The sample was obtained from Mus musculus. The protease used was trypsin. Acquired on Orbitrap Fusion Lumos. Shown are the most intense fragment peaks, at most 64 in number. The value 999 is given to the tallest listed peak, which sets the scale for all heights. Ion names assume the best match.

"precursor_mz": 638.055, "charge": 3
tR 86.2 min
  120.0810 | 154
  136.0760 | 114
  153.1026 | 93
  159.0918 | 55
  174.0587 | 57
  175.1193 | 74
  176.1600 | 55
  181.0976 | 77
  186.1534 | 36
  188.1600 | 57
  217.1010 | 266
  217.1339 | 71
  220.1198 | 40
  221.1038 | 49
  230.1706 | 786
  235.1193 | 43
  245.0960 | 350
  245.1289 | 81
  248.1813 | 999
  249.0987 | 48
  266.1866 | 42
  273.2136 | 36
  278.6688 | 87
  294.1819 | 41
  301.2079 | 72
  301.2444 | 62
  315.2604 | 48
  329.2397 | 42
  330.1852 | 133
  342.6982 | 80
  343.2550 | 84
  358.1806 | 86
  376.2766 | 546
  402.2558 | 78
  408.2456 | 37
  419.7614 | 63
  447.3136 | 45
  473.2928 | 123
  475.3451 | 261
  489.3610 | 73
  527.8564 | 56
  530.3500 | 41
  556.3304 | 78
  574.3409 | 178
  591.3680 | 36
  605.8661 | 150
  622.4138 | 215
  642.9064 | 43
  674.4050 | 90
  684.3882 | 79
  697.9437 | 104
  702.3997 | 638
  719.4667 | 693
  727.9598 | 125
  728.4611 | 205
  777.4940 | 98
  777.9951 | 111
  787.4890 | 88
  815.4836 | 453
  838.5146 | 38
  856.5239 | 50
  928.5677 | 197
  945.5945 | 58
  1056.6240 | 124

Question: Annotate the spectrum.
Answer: y(1) (376.2766); y(2) (475.3451); y(3) (622.4138); y(4) (719.4667); y(5) (856.5239); b(1) (301.2079); b(2) (402.2558); b(3) (473.2928); b(4) (574.3409); b(5) (702.3997); b(6) (815.4836); b(7) (928.5677); b(8) (1056.6240); b(4)-H2O (556.3304); b(5)-H2O (684.3882); a(1) (273.2136); a(5) (674.4050); a(6) (787.4890); int PF-CO (217.1339); int HP (235.1193); int PF (245.1289); immonium F (120.0810); tag ion (230.1706)

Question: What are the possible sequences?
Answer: [TMT6plex]-ATATQLLQHPFVK[TMT6plex]
Match confidence: 99%

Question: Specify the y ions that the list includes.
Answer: y1, y2, y3, y4 and y5.

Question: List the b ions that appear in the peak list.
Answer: b1, b2, b3, b4, b5, b6, b7 and b8.

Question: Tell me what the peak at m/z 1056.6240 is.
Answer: m/z 1056.6240 is b(8): the first 8 residues (ATATQLLQ), charge 1+.

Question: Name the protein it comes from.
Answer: Serine/threonine-protein kinase 4 (Stk4, Q9JI11), residues 270 to 282.